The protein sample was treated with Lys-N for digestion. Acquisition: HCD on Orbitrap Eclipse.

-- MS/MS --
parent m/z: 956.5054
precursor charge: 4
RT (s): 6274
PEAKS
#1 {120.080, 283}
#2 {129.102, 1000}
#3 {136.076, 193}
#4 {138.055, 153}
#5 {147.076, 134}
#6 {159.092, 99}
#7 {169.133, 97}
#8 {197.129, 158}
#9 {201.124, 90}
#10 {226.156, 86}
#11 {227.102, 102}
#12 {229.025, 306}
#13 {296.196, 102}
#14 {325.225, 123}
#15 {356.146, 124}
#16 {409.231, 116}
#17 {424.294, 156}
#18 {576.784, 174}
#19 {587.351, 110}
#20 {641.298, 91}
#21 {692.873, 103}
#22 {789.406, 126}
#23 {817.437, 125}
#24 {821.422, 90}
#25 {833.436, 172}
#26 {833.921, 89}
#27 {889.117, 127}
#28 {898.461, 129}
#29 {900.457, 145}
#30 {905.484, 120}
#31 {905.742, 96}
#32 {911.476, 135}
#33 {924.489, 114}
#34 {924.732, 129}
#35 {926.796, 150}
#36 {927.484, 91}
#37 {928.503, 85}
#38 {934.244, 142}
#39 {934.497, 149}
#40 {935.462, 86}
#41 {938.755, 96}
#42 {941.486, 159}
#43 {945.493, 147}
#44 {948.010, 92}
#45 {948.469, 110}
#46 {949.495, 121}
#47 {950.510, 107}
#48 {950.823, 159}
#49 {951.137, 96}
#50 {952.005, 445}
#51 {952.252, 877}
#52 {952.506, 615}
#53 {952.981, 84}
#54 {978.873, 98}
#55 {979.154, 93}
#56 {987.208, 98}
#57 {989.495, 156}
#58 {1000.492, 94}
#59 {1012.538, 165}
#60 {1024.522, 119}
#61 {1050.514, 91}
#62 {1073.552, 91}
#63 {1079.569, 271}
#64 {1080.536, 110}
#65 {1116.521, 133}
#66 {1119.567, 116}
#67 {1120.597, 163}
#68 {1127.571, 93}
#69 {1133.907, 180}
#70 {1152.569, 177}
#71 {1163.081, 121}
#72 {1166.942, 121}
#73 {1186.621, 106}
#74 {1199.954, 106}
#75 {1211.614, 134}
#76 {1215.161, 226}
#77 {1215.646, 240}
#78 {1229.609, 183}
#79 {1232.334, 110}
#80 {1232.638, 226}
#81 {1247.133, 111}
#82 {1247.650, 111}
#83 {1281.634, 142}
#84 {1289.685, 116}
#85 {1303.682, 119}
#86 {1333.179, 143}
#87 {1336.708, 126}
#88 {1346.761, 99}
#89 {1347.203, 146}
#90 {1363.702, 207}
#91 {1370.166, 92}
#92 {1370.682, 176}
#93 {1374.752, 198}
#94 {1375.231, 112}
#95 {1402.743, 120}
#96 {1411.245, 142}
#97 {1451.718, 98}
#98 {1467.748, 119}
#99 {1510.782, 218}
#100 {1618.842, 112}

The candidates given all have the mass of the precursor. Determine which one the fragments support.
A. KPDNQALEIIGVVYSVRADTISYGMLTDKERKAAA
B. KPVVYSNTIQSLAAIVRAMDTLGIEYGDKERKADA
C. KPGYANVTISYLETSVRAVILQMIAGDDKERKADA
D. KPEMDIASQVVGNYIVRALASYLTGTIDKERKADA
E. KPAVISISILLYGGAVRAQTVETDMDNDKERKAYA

B, namely KPVVYSNTIQSLAAIVRAMDTLGIEYGDKERKADA.

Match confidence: very strong
Peak assignments: 136.076 Y immonium | 226.156 b(2) | 296.196 internal PVV | 325.225 b(3) | 409.231 y(7) 2+ | 424.294 b(4) | 576.784 y(10) 2+ | 587.351 b(5) | 641.298 y(11) 2+ | 692.873 b(13)-NH3 2+ | 817.437 y(7) | 833.436 y(15) 2+ | 898.461 y(25) 3+ | 945.493 b(26) 3+ | 952.005 prec-H2O 4+ | 952.252 prec-NH3 4+ | 952.506 prec-NH3 4+ M+1 | 989.495 y(9) | 1012.538 y(28) 3+ | 1079.569 b(20) 2+ | 1119.567 y(20) 2+ | 1133.907 y(31) 3+ | 1152.569 y(10) | 1166.942 y(32) 3+ | 1199.954 y(33) 3+ | 1211.614 y(22) 2+ | 1215.161 b(23) 2+ | 1247.133 y(23) 2+ | 1303.682 y(24) 2+ | 1347.203 y(25) 2+ | 1402.743 y(26)-NH3 2+ | 1411.245 y(26) 2+ | 1451.718 y(13) | 1467.748 y(27) 2+ | 1618.842 y(30) 2+